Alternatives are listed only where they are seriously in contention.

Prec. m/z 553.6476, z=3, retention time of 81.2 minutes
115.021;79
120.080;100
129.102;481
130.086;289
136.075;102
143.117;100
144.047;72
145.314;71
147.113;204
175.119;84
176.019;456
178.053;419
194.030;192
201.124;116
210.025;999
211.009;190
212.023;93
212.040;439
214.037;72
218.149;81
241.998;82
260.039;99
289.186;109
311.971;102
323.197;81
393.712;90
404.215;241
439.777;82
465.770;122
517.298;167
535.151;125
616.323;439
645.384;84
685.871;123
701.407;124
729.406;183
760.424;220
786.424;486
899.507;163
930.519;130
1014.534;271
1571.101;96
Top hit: RPFTGGLGLDKIN[Deamidated]AAK
Probability: 0.99
Mods: deamidation on N13
Theoretical neutral mass: 1657.9152 Da
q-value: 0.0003
Precursor neutral mass: 1657.921 Da
Order not shown by the fragments: R1-G6
Identified fragments:
115.021;79 "n/a"
120.080;100 "immonium F"
129.102;481 "y1-H2O"
130.086;289 "y1-NH3"
136.075;102 "n/a"
143.117;100 "n/a"
144.047;72 "n/a"
145.314;71 "n/a"
147.113;204 "y1"
175.119;84 "n/a"
176.019;456 "n/a"
178.053;419 "n/a"
194.030;192 "n/a"
201.124;116 "y2-NH3"
210.025;999 "n/a"
211.009;190 "n/a"
212.023;93 "n/a"
212.040;439 "n/a"
214.037;72 "n/a"
218.149;81 "y2"
241.998;82 "n/a"
260.039;99 "n/a"
289.186;109 "y3"
311.971;102 "n/a"
323.197;81 "y6++"
393.712;90 "b8++"
404.215;241 "y4"
439.777;82 "n/a"
465.770;122 "y9++"
517.298;167 "y5"
535.151;125 "n/a"
616.323;439 "b6"
645.384;84 "y6"
685.871;123 "b13++"
701.407;124 "a7"
729.406;183 "b7"
760.424;220 "y7"
786.424;486 "b8"
899.507;163 "b9"
930.519;130 "y9"
1014.534;271 "b10"
1571.101;96 "n/a"

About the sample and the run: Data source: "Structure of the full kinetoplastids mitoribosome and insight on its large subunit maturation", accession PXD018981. Species listed for the study: Leishmania tarentolae and Trypanosoma cruzi cruzi. Cryo-EM study of mitoribosomes purified from the kinetoplastid parasites Leishmania tarentolae and Trypanosoma cruzi. Proteomics of the purified mitoribosome samples identifies their protein composition. The two species are analysed separately, without a treatment comparison. Peptides were produced with trypsin as the protease. Spectra were acquired on Q Exactive.